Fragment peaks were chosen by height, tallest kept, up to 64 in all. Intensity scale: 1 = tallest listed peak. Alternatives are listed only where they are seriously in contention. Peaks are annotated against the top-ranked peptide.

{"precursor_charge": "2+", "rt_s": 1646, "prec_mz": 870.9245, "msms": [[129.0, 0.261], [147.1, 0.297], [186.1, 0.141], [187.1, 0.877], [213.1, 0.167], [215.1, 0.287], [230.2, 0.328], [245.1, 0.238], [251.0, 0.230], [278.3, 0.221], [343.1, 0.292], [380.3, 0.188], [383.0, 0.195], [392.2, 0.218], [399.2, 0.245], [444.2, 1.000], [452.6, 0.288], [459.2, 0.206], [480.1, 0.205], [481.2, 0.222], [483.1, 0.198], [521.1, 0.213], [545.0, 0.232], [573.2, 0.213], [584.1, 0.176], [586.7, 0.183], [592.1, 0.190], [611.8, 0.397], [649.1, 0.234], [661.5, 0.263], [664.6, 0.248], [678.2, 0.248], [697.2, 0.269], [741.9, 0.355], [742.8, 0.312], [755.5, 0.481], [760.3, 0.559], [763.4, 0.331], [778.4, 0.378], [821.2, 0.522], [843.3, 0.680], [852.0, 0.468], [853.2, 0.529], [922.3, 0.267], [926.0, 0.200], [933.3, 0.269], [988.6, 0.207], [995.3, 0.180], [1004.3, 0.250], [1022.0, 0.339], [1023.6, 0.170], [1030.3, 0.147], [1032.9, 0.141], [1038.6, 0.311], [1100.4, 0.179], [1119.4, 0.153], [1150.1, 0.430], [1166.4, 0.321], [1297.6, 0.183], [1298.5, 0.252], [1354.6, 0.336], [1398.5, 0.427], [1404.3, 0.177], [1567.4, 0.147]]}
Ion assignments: y1 +K 147.1, y2 +M 278.3, y3 +N 392.2, y4 +E 521.1, y5 +K 649.1, y8 +NFQ 1038.6, y9 +Q 1166.4, y9²⁺ 584.1, y10 +M 1297.6, y11 +T 1398.5, b2 +TL 215.1, b3 +Q 343.1, b4 +T 444.2, y1-H2O 129.0, a2 187.1
First choice: TLQTMQNFQKENMK (prob. 99%)
Modifications: none; Calculated monoisotopic mass: 1739.8335 Da; Cleavages seen: 10 of 13; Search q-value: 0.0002; Neutral mass: 1739.834 Da

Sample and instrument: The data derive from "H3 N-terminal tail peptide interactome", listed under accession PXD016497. The sample comes from Xenopus laevis. Sample conditions: material: egg extract; extract: biotinylated H3.3 N-terminal tail peptide pull-down, streptavidin beads. The digesting enzyme was trypsin. The spectra come from Orbitrap Fusion, and fragmentation was by HCD. Fragments were measured at unit resolution, so match them within 0.5 m/z.